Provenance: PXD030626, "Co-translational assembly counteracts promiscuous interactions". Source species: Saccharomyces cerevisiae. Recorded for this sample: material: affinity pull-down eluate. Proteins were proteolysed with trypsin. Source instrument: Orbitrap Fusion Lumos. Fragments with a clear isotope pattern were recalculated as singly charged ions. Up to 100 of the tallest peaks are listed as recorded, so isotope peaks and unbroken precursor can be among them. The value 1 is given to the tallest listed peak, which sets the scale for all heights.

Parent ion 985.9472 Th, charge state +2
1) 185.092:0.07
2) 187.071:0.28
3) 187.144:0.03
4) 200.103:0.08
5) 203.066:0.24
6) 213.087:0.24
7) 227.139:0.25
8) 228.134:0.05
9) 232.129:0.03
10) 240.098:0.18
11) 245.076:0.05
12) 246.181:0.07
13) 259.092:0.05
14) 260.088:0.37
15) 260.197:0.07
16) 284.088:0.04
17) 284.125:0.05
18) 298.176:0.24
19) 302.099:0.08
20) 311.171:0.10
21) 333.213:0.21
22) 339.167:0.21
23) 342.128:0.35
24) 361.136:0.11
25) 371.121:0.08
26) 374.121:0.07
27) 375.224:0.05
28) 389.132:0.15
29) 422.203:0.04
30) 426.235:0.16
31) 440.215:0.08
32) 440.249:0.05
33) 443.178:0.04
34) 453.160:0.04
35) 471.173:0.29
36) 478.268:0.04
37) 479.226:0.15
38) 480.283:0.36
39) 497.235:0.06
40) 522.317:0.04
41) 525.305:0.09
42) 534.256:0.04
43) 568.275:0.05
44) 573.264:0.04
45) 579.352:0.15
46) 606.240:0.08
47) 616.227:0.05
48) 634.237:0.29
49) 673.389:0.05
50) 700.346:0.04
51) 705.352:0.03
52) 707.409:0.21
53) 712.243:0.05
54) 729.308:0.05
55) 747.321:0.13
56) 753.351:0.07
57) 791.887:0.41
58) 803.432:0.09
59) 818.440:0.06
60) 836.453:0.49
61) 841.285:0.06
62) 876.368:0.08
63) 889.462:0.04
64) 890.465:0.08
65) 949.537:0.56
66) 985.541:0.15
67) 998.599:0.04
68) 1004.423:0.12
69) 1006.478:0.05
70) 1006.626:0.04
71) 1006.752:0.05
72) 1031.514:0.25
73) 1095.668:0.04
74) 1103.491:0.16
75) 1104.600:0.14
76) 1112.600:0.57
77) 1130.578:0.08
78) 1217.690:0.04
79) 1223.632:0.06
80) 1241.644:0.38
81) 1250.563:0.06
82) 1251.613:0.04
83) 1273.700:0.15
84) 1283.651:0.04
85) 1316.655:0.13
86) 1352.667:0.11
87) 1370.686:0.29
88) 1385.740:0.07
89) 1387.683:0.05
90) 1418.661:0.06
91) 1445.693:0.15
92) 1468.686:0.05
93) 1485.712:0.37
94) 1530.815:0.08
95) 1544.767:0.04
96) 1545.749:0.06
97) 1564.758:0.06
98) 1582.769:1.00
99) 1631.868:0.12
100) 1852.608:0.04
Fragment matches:
1582.769,y13
1112.600,y9
949.537,y8
836.453,y7
791.887,y13^2+
1241.644,y10
260.088,b3
1485.712,y12
480.283,y4
342.128,internal EPD
1370.686,y11
471.173,internal EPDE
634.237,internal PDEEY
187.071,internal GE
213.087,internal PD
203.066,b2
333.213,y3
707.409,y6
389.132,b4
579.352,y5
747.321,internal PDEEYI
1352.667,y11-H2O
361.136,a4
371.121,b4-H2O
302.099,internal DGE
374.121,internal DEE
185.092,internal PD-CO
246.181,y2
1564.758,y13-H2O
1223.632,y10-H2O
841.285,b8-H2O
818.440,y7-H2O
259.092,internal EE
284.125,internal GEP
245.076,internal DE
712.243,b7-H2O
228.134,internal QV
1468.686,y12-NH3
284.088,internal DGE-H2O
534.256,internal YIEQ
Plausible peptides:
1. SDGEPDEEYIEQVFSVK 0.99
Source protein: Nucleoporin NUP85 (NUP85, P46673)